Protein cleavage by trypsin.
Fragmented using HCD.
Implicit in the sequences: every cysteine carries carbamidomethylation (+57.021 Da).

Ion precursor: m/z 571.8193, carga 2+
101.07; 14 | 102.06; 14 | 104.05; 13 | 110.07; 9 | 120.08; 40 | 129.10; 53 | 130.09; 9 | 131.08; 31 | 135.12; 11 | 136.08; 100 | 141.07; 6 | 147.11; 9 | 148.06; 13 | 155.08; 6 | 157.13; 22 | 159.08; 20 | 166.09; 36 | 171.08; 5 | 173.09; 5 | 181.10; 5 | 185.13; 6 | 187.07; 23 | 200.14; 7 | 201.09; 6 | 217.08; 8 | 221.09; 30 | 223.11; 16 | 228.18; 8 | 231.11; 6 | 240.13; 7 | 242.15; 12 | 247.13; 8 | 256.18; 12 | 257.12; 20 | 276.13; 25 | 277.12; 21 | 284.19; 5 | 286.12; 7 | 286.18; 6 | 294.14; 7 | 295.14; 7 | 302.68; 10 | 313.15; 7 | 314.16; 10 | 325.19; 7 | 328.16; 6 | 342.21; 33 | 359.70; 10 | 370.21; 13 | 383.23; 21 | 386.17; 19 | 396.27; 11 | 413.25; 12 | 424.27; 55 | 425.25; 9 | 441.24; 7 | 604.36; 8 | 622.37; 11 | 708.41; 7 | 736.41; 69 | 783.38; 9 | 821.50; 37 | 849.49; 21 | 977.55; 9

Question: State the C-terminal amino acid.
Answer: Phenylalanine (F)

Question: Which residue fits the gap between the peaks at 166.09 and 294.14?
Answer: The observed gap, 128.05, agrees with the residue mass of glutamine (Q), 128.06.

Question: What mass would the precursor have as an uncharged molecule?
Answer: By the relation M = (m/z − 1.00728) × 2, M is 1141.624 Da.

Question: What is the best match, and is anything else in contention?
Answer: {"RVPAPTNLQF": 0.99}

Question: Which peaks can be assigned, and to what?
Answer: 736.41: b7 | 424.27: b4 | 120.08: imm. F | 821.50: a8 | 166.09: y1 | 276.13: y2-18 | 277.12: y2-17 | 849.49: b8 | 101.07: imm. Q | 256.18: b2 | 622.37: b6 | 396.27: a4 | 302.68: b6-18^2+ | 359.70: b7-18^2+ | 425.25: b8^2+ | 977.55: b9 | 228.18: a2 | 604.36: b6-18 | 294.14: y2 | 708.41: a7 | 313.15: int PTN | 295.14: int PTN-18

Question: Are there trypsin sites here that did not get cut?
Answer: 1, located after R1.

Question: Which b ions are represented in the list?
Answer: b2, b4, b6, b7, b8 and b9.

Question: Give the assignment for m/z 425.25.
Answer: m/z: 425.25 | Ion: b8^2+ | Description: the first 8 residues (RVPAPTNL), charge 2+

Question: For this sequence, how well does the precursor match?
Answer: A theoretical m/z of 571.8195 puts the error at -0.3 ppm.